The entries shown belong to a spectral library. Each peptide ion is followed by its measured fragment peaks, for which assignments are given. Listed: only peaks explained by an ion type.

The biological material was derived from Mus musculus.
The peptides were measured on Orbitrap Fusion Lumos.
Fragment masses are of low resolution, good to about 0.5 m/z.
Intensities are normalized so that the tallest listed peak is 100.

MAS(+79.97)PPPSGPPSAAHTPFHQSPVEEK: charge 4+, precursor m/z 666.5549
129.1	41	y1-H2O
147.1	25	y1
175.1	42	a2
272.1	47	b3-H3PO4
276.2	40	y2
369.1	24	b4-H3PO4
370.0	38	b3
387.3	32	y3-H2O
601.3	80	y5
602.4	23	y5 isotope
707.3	72	b8-H3PO4
708.3	40	b8-H3PO4 isotope
816.5	26	y7
881.6	100	y16++
953.4	35	y8
1197.6	71	y10
1198.6	55	y10 isotope
Reliability: 0.85
Not ruled out: MASPPPSGPPS(+79.97)AAHTPFHQSPVEEK, probability 0.05